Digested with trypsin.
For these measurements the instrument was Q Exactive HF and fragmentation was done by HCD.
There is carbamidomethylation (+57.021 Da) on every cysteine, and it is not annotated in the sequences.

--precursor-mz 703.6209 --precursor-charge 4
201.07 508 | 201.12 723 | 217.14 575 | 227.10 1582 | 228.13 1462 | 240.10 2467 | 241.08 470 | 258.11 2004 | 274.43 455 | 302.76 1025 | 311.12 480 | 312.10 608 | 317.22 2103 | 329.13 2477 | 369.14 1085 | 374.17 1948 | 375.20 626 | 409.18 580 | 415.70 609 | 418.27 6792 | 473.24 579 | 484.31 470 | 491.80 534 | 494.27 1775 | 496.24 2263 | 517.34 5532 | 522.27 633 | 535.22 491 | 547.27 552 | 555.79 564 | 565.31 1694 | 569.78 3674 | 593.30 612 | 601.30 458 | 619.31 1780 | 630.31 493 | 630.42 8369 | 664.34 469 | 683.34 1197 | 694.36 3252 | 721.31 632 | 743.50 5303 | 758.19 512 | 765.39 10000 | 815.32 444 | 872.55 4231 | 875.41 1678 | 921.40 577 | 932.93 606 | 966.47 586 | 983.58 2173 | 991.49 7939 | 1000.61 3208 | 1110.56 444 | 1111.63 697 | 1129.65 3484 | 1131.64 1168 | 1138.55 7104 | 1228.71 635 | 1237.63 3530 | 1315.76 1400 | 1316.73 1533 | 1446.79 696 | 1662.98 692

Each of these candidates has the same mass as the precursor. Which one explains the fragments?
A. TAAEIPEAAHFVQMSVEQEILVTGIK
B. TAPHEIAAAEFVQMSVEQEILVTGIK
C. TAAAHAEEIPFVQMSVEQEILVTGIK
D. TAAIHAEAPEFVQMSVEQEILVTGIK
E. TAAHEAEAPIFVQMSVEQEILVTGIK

D

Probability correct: 0.99
Annotation: 201.12 is y(4)-17^2, 227.10 is internal-PE, 228.13 is internal-VQ, 240.10 is internal-EQ-18, 258.11 is internal-EQ, 317.22 is y(3), 374.17 is internal-PEF, 375.20 is internal-FVQ, 409.18 is internal-HAEA, 418.27 is y(4), 473.24 is internal-PEFV, 491.80 is y(9)-18^2, 494.27 is b(5), 496.24 is b(10)^2, 517.34 is y(5), 565.31 is b(6), 569.78 is b(11)^2, 601.30 is internal-PEFVQ, 619.31 is b(12)^2, 630.42 is y(6), 683.34 is b(13)^2, 694.36 is b(7), 743.50 is y(7), 765.39 is b(8), 872.55 is y(8), 983.58 is y(9)-17, 991.49 is b(10), 1000.61 is y(9), 1110.56 is a(11), 1111.63 is y(10)-18, 1129.65 is y(10), 1138.55 is b(11), 1228.71 is y(11), 1237.63 is b(12), 1315.76 is y(12), 1446.79 is y(13)